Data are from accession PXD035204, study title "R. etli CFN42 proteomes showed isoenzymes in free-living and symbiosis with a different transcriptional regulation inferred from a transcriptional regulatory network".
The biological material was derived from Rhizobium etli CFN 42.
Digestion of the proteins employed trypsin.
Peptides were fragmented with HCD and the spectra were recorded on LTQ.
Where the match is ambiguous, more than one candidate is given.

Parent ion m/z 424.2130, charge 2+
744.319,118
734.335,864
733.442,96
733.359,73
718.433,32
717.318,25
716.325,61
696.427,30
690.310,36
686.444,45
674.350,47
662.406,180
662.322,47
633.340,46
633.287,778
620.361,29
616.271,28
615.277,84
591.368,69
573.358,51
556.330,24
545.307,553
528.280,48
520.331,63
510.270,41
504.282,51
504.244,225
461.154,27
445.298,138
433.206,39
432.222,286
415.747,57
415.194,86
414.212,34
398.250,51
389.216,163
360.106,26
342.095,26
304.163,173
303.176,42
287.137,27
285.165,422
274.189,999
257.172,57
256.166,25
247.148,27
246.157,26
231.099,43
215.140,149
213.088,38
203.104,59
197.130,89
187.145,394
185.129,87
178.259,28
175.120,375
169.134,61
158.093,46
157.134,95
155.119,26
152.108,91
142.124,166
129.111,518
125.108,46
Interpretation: LTEDDVR
ID confidence: firm
Elemental formula: C34H58N10O15
Theoretical neutral mass: 846.4083 Da
Precursor mass error: +3.7 ppm
Intensity explained: 51%
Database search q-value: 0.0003
Source protein: Probable cytochrome-c oxidase protein (RHE_CH00985, Q2KBJ0)
Species: Rhizobium etli
Measured neutral mass: 846.411 Da
Ions assigned: y2 = 274.189, y6 = 734.335, y5 = 633.287, a2 = 187.145, y1 = 175.120, y4 = 504.244, y3 = 389.216, b2 = 215.140, b2-18 = 197.130, y5-18 = 615.277, y6-18 = 716.325, int(TE-28) = 203.104, y1-17 = 158.093, int(TE) = 231.099, int(TE-18) = 213.088, int(TEDD) = 461.154, int(EDD) = 360.106, int(EDD-18) = 342.095